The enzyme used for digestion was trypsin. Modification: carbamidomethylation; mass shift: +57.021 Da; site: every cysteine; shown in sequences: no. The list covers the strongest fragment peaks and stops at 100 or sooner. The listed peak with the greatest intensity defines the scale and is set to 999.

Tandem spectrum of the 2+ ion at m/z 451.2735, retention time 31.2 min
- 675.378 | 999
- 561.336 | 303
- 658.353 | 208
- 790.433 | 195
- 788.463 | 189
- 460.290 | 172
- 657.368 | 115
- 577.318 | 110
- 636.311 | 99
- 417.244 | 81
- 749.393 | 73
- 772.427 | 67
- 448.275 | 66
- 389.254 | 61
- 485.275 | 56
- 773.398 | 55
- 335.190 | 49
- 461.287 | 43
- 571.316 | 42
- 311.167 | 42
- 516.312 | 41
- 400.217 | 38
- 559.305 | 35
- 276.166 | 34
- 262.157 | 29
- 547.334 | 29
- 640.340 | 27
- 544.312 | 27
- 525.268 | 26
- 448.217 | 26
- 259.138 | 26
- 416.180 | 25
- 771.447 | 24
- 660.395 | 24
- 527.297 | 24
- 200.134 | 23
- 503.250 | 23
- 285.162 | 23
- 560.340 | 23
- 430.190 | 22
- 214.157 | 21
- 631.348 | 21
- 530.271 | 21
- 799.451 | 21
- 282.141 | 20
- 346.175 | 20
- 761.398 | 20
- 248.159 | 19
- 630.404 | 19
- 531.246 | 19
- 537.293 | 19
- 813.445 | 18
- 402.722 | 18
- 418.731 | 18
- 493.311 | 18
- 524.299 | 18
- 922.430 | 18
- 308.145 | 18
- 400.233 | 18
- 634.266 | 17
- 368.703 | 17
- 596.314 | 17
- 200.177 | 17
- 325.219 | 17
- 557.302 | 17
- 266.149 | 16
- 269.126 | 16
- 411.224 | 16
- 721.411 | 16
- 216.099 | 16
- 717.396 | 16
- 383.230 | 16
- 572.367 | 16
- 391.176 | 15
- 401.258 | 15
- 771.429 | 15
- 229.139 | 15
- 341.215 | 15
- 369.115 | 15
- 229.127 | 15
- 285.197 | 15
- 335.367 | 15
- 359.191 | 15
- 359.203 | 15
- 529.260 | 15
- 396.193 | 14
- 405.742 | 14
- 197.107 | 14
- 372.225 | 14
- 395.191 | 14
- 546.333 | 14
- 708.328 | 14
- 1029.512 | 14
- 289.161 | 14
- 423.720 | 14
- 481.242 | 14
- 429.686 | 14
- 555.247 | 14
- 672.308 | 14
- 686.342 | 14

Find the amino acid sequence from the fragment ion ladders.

Precursor neutral mass is 900.532 Da (m/z 451.2735, charge state 2+).

y series, C-terminal residue first, counted from water plus a proton (19.018):
y2 276.166: +257.148 = tentatively E + K, or R + T, order unknown
y3 389.254: +113.088 = L/I
y4 460.290: +71.036 = A
y5 561.336: +101.046 = T
y6 675.378: +114.042 = N
y7 788.463: +113.085 = L/I
Interval from the last y ion to the full peptide (MH+): 113.08 = L/I

Reading, N- to C-terminus: LLNTAL<gap 257.148> (unresolved stretches are given as masses). L = Leu or Ile.

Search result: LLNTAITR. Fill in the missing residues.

- TR: calculated 257.149, observed 257.148
The whole peptide comes to 900.539 Da, against 900.532 measured.

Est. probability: 99%
Peak annotations: 216.099 = NT internal, 259.138 = y2-NH3, 276.166 = y2, 341.215 = b3, 372.225 = y3-NH3, 389.254 = y3, 400.217 = LNTA internal, 460.290 = y4, 544.312 = y5-NH3, 561.336 = y5, 657.368 = y6-H2O, 658.353 = y6-NH3, 675.378 = y6, 771.429 = y7-NH3, 788.463 = y7
Further peaks fit a co-eluting peptide: INVELSTK (2+, m/z 452.26): 248.159 = y2, 335.190 = y3, 448.275 = y4, 577.318 = y5, 790.433 = y7